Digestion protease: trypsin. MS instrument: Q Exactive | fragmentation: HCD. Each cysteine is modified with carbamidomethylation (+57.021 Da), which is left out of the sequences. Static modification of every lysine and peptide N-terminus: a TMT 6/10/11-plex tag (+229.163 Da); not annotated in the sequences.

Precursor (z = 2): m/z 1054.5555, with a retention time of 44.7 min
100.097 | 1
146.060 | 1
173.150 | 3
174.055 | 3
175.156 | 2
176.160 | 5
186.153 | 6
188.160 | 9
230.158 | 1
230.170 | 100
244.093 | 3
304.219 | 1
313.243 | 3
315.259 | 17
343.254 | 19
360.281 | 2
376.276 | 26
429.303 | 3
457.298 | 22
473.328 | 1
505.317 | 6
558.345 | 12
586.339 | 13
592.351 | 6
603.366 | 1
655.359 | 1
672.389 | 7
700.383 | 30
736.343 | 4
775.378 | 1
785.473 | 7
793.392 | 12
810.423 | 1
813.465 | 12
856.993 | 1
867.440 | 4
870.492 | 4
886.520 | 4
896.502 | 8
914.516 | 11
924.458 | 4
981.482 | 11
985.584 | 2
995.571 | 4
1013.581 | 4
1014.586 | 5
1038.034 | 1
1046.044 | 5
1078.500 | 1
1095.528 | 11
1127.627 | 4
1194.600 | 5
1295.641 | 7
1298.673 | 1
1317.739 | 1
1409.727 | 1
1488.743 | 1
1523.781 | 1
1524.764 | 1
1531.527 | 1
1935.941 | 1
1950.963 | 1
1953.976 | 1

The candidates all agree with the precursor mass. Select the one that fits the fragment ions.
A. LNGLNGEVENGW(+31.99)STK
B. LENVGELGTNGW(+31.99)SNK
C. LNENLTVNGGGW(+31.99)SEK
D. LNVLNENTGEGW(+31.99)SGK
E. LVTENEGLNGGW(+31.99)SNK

Select C (LNENLTVNGGGW(+31.99)SEK). How many b and y ions match? 3 for A, 3 for B, 18 for C, 6 for D and 2 for E.

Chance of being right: 0.90
Annotated peaks:
intact tag: 230.170
internal-NE: 244.093
a1: 315.259
b1: 343.254
y1: 376.276
a2: 429.303
b2: 457.298
y2: 505.317
a3: 558.345
b3: 586.339
y3: 592.351
a4: 672.389
b4: 700.383
a5: 785.473
y4-NH3: 793.392
y4: 810.423
b5: 813.465
y5: 867.440
a6: 886.520
b6-H2O: 896.502
b6: 914.516
y6: 924.458
y7: 981.482
a7: 985.584
b7-H2O: 995.571
b7: 1013.581
precursor-NH3++: 1046.044
y8-NH3: 1078.500
y8: 1095.528
b8: 1127.627
y9: 1194.600
y10: 1295.641